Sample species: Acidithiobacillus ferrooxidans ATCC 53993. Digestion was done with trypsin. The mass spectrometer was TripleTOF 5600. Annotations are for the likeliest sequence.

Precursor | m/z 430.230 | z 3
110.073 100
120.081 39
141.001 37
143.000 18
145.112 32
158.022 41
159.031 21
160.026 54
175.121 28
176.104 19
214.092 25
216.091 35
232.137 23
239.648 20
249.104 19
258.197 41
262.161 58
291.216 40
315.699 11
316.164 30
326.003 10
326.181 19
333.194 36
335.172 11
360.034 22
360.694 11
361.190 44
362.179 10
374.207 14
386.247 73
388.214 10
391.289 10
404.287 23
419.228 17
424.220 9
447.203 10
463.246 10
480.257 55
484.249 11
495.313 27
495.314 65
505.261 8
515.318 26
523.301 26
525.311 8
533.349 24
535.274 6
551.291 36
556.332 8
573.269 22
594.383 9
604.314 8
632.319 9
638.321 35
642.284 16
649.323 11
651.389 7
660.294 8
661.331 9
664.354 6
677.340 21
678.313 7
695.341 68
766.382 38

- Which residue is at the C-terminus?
  Arginine (R).

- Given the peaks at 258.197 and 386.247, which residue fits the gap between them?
  Observed 128.050, residue mass 128.059, matched to glutamine (Q).

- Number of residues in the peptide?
  The peptide has 11 residues.

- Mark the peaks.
  175.121 y1 +R
232.137 y2 +G
333.194 y3 +T
480.257 y4 +F
551.291 y5 +A
638.321 y6 +S
695.341 y7 +G
766.382 y8 +A
258.197 b1 +(+144.10)-L
386.247 b2 +Q
523.301 b3 +H
262.161 b3(2+)
316.164 y3-NH3
677.340 y7-H2O
678.313 y7-NH3
360.694 b6-H2O(2+)
361.190 b6-NH3(2+)
495.314 a3
110.073 imm. H
120.081 imm. F

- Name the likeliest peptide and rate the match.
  {"(+144.10)-LQHAGSAFTGR": "99%"}

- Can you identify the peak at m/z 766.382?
  The annotation at m/z 766.382 is y8, which stands for the last 8 residues (AGSAFTGR), charge 1+.

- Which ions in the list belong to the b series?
  b1, b2 and b3.

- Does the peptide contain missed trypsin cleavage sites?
  Zero.

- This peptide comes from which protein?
  DNA topoisomerase 1 (topA, B7J3B6), residues 201 to 211.